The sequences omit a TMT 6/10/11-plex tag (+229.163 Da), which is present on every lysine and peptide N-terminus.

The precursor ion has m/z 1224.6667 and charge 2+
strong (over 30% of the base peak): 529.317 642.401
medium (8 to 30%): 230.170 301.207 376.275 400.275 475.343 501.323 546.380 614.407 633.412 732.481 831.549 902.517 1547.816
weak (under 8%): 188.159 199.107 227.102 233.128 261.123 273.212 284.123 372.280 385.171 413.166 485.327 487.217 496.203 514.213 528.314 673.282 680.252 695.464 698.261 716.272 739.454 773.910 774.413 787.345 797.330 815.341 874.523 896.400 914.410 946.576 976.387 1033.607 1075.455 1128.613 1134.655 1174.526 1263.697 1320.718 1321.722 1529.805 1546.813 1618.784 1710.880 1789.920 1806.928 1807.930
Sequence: AVEIPYPEGETSDVVSAVK (prob. 99%)
PTMs: only the fixed ones; Molecular formula: C104[13C]8H180N22[15N]2O36; Calculated monoisotopic mass: 2447.3201 Da; Mass error: -0.5 ppm; Share of listed intensity explained: 91%; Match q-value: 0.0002; Protein's organism: Drosophila melanogaster; Precursor neutral mass: 2447.319 Da
Peak labels: 199.107: internal PE-CO, 227.102: internal PE, 230.170: cleaved tag, 233.128: internal PY-CO, 261.123: internal PY, 273.212: a1, 284.123: internal PEG, 301.207: b1, 372.280: a2, 376.275: y1, 400.275: b2, 413.166: internal PEGE, 475.343: y2, 487.217: internal PYPE, 501.323: a3, 514.213: internal PEGET, 529.317: b3, 546.380: y3, 614.407: a4, 633.412: y4, 642.401: b4, 673.282: internal PYPEGE, 732.481: y5, 739.454: b5, 773.910: y13(2+), 774.413: y13(2+)+i, 831.549: y6, 874.523: a6, 902.517: b6, 946.576: y7, 1033.607: y8, 1128.613: b8, 1134.655: y9, 1263.697: y10, 1320.718: y11, 1321.722: y11+i, 1546.813: y13, 1547.816: y13+i, 1806.928: y15, 1807.930: y15+i

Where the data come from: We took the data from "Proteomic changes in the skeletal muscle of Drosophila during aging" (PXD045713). Organism: Drosophila melanogaster. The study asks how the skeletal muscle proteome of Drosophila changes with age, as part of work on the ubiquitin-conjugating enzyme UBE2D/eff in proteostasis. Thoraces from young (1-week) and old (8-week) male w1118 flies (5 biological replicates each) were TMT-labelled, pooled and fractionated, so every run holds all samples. Conditions of this sample: run type: fraction series; strain: w1118; material: thorax (skeletal muscle), male; mixed conditions: age 1 week and 8 weeks; fraction: 10. Enzyme used for proteolysis: trypsin. Run on Orbitrap Fusion, fragmented with HCD.